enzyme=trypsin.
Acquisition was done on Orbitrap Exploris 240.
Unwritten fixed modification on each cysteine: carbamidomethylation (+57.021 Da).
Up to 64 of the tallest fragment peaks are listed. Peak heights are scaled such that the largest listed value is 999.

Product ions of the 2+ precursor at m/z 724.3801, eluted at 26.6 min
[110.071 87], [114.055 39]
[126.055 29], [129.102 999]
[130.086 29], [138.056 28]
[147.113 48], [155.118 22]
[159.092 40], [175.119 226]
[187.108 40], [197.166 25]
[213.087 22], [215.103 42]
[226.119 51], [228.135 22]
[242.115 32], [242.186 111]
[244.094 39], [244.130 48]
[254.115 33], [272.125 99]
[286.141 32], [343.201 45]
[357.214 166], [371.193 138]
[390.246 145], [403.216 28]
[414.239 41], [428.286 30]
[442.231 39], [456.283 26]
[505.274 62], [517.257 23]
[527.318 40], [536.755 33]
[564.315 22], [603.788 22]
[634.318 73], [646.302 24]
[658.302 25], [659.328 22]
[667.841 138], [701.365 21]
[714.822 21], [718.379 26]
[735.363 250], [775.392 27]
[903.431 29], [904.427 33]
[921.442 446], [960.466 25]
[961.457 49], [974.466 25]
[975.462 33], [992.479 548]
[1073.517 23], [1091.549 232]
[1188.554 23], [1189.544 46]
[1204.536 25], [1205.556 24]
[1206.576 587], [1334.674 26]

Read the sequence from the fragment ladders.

Precursor at m/z 724.3801 and 2+, hence neutral mass 1446.746 Da.

For the y series, read from the C-terminus and start from water plus a proton (19.018):
y1 175.119: +156.101 = R
y3 390.246: +215.127 = a gap that fits K + S (order open)
y4 505.274: +115.028 = D
y5 634.318: +129.044 = E
y6 735.363: +101.045 = T
y7 921.442: +186.079 = W
y8 992.479: +71.037 = A
y9 1091.549: +99.070 = V
y10 1206.576: +115.027 = D
y11 1334.674: +128.098 = K
From the last y ion to the intact peptide (MH+): 113.08 = L/I

Starting from a proton (1.007), the b series reads from the N-terminus:
b2 242.186: +241.179 = a gap that fits K + L/I (order open)
b3 357.214: +115.028 = D
b4 456.283: +99.069 = V
b5 527.318: +71.035 = A

Result: LKDVAWTED<gap 215.127>R, incomplete where a mass is shown. Mass does not tell L from I, so L stands for either.

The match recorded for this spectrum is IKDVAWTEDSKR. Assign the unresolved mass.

The gap of 215.127 is SK, calculated 215.127.
The whole peptide comes to 1446.747 Da, against 1446.746 measured.

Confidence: 99%
Annotated peaks:
| m/z | ion |
|---|---|
| 159.09 | Imm-W |
| 175.12 | y1 |
| 187.11 | int. DV-CO |
| 215.10 | int. DV |
| 242.19 | b2 |
| 244.13 | int. KD |
| 286.14 | int. DVA |
| 357.21 | b3 |
| 390.25 | y3 |
| 428.29 | a4 |
| 456.28 | b4 |
| 505.27 | y4 |
| 527.32 | b5 |
| 603.79 | y10 2+ |
| 634.32 | y5 |
| 659.33 | y11-NH3 2+ |
| 667.84 | y11 2+ |
| 735.36 | y6 |
| 903.43 | y7-H2O |
| 904.43 | y7-H2O isotope |
| 921.44 | y7 |
| 974.47 | y8-H2O |
| 975.46 | y8-NH3 |
| 992.48 | y8 |
| 1091.55 | y9 |
| 1189.54 | y10-NH3 |
| 1206.58 | y10 |
| 1334.67 | y11 |